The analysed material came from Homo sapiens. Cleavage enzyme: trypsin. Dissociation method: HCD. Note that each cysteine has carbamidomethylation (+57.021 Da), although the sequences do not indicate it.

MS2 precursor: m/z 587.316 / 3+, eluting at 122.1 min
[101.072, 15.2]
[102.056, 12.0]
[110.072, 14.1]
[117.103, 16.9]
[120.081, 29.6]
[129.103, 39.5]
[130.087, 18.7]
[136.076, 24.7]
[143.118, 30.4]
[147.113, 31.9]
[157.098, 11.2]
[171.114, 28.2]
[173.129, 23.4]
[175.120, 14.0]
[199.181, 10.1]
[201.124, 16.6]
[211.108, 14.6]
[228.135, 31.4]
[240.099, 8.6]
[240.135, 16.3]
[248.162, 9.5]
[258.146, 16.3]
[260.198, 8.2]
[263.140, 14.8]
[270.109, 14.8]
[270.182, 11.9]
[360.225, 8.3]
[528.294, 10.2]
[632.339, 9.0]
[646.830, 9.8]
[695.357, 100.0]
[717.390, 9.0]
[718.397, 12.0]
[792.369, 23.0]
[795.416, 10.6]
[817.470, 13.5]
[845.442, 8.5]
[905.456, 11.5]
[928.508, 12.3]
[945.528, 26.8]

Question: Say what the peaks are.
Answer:
ion	m/z
y1	147.113
y4	360.225
y8	845.442
y12^2+	646.830
y13^2+	695.357
y15^2+	795.416
b2	171.114
b3	258.146
y1-H2O	129.103
y1-NH3	130.087
b3-H2O	240.135
a2	143.118
int VG	157.098
int SL-CO	173.129
int SL	201.124
int PGD	270.109
immonium Q	101.072
immonium E	102.056
immonium F	120.081

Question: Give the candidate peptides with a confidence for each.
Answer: VASLPGDFKQEEVGGVK
Est. probability: 0.99

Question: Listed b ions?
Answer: b2 and b3.

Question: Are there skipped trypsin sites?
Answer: 1 altogether: after K9.

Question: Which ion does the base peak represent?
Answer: Ion: y13^2+. m/z: 695.357. Corresponds to the last 13 residues (PGDFKQEEVGGVK), charge 2+.